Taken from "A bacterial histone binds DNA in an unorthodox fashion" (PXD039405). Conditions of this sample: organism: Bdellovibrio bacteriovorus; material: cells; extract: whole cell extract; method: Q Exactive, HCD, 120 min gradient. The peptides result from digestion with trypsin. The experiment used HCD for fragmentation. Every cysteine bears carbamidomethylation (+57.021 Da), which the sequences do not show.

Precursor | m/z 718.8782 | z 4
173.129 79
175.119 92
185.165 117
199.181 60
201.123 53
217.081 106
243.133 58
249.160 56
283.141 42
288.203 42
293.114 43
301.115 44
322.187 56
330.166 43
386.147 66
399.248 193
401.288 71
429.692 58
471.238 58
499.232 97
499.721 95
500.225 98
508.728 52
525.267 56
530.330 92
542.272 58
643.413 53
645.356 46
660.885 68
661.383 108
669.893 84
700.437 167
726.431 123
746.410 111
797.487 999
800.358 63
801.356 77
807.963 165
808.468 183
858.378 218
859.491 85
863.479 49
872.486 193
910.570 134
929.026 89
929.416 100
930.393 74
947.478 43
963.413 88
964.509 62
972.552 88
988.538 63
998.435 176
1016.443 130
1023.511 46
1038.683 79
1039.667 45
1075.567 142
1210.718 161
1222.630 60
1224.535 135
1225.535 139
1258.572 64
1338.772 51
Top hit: M[+15.9949]THISTGGGASLEYLQGDKLPGLEILR (almost certain, 99%)
PTMs: oxidation on M1; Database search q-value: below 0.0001; Species: Bdellovibrio bacteriovorus; Residues the ladder does not order: M1-H3, S5-G8, G17-K19
What each peak is: 797.49: y7; 858.38: b9; 872.49: y15²⁺; 399.25: y7²⁺; 808.47: y14²⁺ 13C; 998.44: b11-H2O; 700.44: y6; 807.96: y14²⁺; 1210.72: y11; 910.57: y8; 1016.44: b11; 726.43: y13²⁺; 661.38: y12-NH3²⁺; 929.42: b10; 500.23: b11-H2O²⁺ 13C; 499.23: b4; 499.72: b11-H2O²⁺; 175.12: y1; 530.33: y4; 929.03: y16²⁺; 972.55: y17²⁺; 669.89: y12²⁺; 173.13: int IS-CO; 801.36: b8; 401.29: y3; 660.89: y12-H2O²⁺; 386.15: b3; 1258.57: b13; 243.13: int LE; 429.69: b9²⁺; 471.24: a4; 201.12: int IS; 643.41: y5; 508.73: b11²⁺; 1338.77: y12; 863.48: y15-H2O²⁺; 301.12: int QGD; 330.17: int SLE; 293.11: int EY; 288.20: y2